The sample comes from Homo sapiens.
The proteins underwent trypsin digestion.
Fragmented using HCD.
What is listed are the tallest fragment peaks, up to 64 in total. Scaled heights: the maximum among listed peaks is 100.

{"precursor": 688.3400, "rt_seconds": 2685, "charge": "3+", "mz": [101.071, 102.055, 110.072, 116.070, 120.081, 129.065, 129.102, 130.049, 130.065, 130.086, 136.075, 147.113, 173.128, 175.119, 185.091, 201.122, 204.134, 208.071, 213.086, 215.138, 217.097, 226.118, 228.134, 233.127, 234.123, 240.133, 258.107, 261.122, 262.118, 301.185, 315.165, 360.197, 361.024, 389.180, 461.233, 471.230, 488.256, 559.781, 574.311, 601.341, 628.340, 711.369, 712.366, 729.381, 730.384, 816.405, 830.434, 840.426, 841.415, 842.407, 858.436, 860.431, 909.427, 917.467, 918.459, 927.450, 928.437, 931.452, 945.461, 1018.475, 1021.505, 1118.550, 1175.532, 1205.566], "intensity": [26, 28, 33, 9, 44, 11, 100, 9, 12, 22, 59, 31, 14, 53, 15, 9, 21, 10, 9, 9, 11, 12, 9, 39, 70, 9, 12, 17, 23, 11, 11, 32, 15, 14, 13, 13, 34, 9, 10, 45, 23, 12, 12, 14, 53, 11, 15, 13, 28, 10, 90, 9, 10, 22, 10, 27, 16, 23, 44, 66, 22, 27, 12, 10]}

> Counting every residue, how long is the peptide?
Number of residues: 17.

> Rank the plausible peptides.
QRITETESPYQELQGQR
Estimated confidence: fairly confident, 90%

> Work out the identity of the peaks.
101.071 a1 | 102.055 Imm-E | 136.075 Imm-Y | 175.119 y1 | 185.091 int. SP | 215.138 int. IT | 233.127 int. PY-28 | 258.107 int. QE | 261.122 int. PY | 360.197 y3 | 389.180 int. PYQ | 471.230 y4-17 | 488.256 y4 | 559.781 y9^2 | 601.341 y5 | 628.340 b5 | 711.369 b6-18 | 712.366 b6-17 | 729.381 b6 | 730.384 y6 | 830.434 a7 | 840.426 b7-18 | 858.436 b7 | 917.467 a8 | 927.450 b8-18 | 928.437 b8-17 | 945.461 b8 | 1021.505 y8 | 1118.550 y9 | 1205.566 b10